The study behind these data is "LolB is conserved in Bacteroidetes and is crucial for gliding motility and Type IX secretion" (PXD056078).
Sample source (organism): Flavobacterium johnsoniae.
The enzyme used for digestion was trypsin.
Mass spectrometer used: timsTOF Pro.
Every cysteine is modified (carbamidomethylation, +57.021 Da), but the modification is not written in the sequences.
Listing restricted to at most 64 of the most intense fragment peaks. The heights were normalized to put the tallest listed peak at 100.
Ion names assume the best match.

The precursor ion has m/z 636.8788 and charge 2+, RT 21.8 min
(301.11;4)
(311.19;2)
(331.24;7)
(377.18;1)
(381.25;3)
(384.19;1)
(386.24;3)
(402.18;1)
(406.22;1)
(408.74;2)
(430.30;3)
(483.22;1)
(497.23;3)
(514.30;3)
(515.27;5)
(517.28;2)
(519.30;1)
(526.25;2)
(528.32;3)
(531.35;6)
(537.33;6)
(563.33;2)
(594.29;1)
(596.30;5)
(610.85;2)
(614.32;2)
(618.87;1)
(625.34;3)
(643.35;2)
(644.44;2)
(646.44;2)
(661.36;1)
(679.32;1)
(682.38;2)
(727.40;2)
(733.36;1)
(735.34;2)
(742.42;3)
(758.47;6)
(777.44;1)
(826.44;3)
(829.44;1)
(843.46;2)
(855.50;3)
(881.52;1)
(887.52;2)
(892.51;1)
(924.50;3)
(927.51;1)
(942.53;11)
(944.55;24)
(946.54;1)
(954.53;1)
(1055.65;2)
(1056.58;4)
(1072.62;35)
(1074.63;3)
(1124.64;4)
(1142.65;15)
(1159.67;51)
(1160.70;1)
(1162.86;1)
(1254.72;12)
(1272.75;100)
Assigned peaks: y3 at 331.24; y4 at 430.30; y5 at 531.35; y6 at 644.44; y7 at 758.47; y8 at 887.52; y9 at 944.55; y10 at 1072.62; y11 at 1159.67; b4 at 386.24; b5 at 515.27; b7 at 742.42; b8 at 843.46; b9 at 942.53; b10(2+) at 528.32; y9-17 at 927.51; y11-17 at 1142.65; b8-17 at 826.44; b9-18 at 924.50; b10-18(2+) at 519.30; precursor at 1272.75; int(GEN) at 301.11
Candidates, best first:
- ISKGENLTVIAK 99%
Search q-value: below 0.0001 | Organism: Flavobacterium johnsoniae | Precursor neutral mass: 1271.743 Da | Order not fixed by the main ion series: A11-K12